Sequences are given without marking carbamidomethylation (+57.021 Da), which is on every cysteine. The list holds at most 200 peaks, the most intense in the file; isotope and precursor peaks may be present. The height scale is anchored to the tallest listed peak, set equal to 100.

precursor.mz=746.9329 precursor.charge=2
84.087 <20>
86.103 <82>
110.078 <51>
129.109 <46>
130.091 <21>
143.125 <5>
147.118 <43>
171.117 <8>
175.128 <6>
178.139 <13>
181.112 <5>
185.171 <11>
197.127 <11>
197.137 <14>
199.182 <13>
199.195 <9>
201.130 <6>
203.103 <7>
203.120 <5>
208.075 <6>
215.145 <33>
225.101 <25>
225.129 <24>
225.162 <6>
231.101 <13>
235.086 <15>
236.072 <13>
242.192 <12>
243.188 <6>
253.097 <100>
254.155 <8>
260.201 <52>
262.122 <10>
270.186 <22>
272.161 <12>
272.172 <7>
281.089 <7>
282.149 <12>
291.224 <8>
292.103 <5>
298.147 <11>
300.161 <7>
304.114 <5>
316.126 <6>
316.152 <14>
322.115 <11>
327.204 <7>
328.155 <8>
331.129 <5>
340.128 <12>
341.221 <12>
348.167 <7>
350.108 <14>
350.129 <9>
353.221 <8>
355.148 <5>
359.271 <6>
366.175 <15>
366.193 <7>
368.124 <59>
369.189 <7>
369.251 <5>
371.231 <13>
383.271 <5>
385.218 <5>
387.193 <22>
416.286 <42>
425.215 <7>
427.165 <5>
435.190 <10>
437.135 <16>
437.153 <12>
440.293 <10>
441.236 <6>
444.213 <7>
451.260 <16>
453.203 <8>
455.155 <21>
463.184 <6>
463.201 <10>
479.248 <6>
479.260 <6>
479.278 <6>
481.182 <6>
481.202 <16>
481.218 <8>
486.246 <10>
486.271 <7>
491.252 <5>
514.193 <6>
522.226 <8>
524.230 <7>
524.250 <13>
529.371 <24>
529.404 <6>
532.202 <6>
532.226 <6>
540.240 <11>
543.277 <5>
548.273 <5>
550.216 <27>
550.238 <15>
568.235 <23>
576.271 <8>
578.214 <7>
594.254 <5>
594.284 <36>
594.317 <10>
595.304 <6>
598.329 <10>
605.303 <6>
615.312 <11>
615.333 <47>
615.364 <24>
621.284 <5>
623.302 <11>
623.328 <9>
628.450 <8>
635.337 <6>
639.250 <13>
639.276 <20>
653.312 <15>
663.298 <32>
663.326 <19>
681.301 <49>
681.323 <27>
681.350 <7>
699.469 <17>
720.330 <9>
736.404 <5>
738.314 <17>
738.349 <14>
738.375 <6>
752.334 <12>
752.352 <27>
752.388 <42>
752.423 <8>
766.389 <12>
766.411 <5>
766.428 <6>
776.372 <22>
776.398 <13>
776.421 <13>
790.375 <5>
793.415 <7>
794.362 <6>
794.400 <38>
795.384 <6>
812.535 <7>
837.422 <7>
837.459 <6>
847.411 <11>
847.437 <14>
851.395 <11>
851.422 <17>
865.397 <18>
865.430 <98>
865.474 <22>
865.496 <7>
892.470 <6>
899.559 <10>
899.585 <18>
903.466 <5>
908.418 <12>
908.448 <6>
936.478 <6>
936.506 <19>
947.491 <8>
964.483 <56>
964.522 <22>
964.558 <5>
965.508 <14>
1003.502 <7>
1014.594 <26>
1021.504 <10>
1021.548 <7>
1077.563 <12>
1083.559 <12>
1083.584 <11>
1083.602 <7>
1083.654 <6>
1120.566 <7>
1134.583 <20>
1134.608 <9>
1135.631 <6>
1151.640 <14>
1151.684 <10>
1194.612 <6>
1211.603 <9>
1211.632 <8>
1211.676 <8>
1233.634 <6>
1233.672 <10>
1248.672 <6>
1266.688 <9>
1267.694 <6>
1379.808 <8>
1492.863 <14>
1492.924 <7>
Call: ILDHDSIAVIGVIK (99%)
Modified residues: none; Formula: C68H117N17O20; Mass error: -9.9 ppm; Matched intensity: 31%; Backbone bonds with an ion: 13 of 13; Taxon: Helicobacter pylori; Measured neutral mass: 1491.851 Da
Assignments:
b8+ 865.430
y2+ 260.201
y1+ 147.118
y4+ 416.286
b7+ 794.400
b5+ 594.284
b6-H2O+ 663.298
b6+ 681.323
y10+ 1014.594
y5+ 529.371
b9+ 964.522
y1-NH3+ 130.091
DHDS internal 455.155
b11+ 1134.583
a9+ 936.506
y9+ 899.585
y7+ 699.469
LDHD internal 481.202
a4+ 451.260
a6+ 653.312
LDH internal 366.175
p+ 1492.863
DSI internal 316.152
b8-H2O+ 847.437
b7-H2O+ 776.398
a2+ 199.182
SIAV internal 371.231
AVIG internal 341.221
SIA internal 272.161
HDS internal 340.128
b10+ 1077.563
HDS-H2O internal 322.115
b12+ 1233.672
y11+ 1151.684
y12+ 1266.688
y6+ 628.450
HDSI internal 453.203
b5-H2O+ 576.271
y13+ 1379.808
y8+ 812.535
b4+ 479.260
y12-H2O+ 1248.672
y3+ 359.271
y12+ isotope 1267.694
VIGV internal 369.251
a7+ 766.411

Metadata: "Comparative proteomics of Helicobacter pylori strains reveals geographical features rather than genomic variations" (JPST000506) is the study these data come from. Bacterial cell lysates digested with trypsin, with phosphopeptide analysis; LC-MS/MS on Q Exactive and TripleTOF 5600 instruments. Digested with trypsin.